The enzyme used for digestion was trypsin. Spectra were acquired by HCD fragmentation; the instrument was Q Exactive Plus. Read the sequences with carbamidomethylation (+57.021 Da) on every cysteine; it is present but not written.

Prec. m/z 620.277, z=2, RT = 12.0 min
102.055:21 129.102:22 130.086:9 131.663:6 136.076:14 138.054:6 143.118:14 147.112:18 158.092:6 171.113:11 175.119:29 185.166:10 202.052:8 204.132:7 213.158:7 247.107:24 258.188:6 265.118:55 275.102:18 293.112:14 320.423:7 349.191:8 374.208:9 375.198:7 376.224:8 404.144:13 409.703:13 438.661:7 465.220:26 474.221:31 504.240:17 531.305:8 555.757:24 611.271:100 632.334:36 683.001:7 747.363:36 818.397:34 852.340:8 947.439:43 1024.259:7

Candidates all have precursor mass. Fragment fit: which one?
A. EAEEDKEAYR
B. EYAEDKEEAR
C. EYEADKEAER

C. Matched b and y fragment ions: 2 for A, 9 for B and 11 for C.

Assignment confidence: confident, 99%
Annotated peaks: a1 102.055, imm(Y) 136.076, y1-NH3 158.092, y1 175.119, a2 265.118, b2-H2O 275.102, b2 293.112, y3 375.198, b3-H2O 404.144, y7²⁺ 409.703, y8-H2O²⁺ 465.220, y8²⁺ 474.221, y4 504.240, y9²⁺ 555.757, p-H2O²⁺ 611.271, y5 632.334, y6 747.363, y7 818.397, y8 947.439